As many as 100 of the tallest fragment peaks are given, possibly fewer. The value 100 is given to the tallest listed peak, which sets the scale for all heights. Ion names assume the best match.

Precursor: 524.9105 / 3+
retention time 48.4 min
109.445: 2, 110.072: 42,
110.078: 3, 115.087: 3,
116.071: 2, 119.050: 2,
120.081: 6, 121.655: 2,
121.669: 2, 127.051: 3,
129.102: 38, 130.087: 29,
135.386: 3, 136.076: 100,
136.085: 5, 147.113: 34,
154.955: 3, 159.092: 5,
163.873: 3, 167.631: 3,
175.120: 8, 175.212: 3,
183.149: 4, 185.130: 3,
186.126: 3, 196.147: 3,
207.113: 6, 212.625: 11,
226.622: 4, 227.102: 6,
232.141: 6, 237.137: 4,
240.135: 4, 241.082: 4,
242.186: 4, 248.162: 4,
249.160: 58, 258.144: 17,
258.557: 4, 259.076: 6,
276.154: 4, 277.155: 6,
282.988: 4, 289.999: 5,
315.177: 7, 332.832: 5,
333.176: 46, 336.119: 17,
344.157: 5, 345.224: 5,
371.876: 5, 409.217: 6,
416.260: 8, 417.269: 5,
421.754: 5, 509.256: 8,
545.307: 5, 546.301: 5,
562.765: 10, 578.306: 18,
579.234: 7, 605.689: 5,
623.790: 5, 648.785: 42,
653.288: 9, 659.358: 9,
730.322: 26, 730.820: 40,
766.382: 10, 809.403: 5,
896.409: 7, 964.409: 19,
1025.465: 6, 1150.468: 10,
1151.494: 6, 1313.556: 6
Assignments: y1-H2O at 129.102 | y1-NH3 at 130.087 | Imm-Y at 136.076 | y1 at 147.113 | a2 at 249.160 | y2-H2O at 258.144 | y2 at 276.154 | b2 at 277.155 | y3 at 333.176 | int. YGD at 336.119 | y9²⁺ at 562.765 | y11²⁺ at 648.785 | y12²⁺ at 730.322 | y12²⁺ 13C at 730.820 | y7 at 896.409 | y8 at 1025.465
Peptide call: IYGDVEERYDGEK
Probability correct: 0.99
Formula: C68H101N17O26 | Error: -0.4 ppm | Intensity explained: 57% | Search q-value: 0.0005 | Observed mass: 1571.710 Da | Stretches of unproven order: G3-D4, E7-D10

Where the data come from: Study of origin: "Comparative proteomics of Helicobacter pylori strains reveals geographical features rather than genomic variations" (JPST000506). Sample details: organism: Helicobacter pylori. enzyme=trypsin.